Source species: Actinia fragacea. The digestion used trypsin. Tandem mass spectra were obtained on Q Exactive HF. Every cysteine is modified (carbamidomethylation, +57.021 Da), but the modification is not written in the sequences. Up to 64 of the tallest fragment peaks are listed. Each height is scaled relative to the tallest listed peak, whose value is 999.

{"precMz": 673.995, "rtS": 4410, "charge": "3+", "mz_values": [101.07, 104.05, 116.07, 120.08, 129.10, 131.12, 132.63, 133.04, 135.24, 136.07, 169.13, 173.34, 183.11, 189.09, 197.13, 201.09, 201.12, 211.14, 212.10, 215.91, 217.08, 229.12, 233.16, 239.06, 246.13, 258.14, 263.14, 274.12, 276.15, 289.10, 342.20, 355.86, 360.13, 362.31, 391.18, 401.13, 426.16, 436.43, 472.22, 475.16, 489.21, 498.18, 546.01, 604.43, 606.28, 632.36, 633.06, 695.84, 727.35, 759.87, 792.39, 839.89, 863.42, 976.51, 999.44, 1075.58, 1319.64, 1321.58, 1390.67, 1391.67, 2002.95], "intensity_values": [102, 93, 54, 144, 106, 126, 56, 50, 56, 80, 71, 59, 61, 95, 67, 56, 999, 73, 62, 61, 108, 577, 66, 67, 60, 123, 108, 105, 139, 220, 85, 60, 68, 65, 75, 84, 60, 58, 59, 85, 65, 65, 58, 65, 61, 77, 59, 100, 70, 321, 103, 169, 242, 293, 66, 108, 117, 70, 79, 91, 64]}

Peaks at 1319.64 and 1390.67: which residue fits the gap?
The step is 71.03; alanine (A) has residue mass 71.04 and matches it.

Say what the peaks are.
276.15 y2 +EK | 391.18 y3 +D | 632.36 y5 +LK | 792.39 y6 +C | 863.42 y7 +A | 976.51 y8 +L | 1075.58 y9 +V | 1319.64 y11 +DE | 1390.67 y12 +A | 695.84 y12²⁺ | 759.87 y14²⁺ +GA | 839.89 y15²⁺ +C | 229.12 b2 +DI | 342.20 b3 +L | 129.10 y1-H2O | 258.14 y2-H2O | 201.12 a2 | 246.13 internal LC-CO | 274.12 internal LC | 289.10 internal CGA | 360.13 internal CGAA | 133.04 immonium C(cam) | 1391.67 y12 13C

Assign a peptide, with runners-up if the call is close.
1) DILCGAADEVLACLKDEK: 99%

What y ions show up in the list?
y2, y3, y5, y6, y7, y8, y9, y11, y12, y14 and y15.

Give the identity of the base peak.
Peak at m/z 201.12, assigned a2: the first 2 residues (DI), charge 1+, minus CO.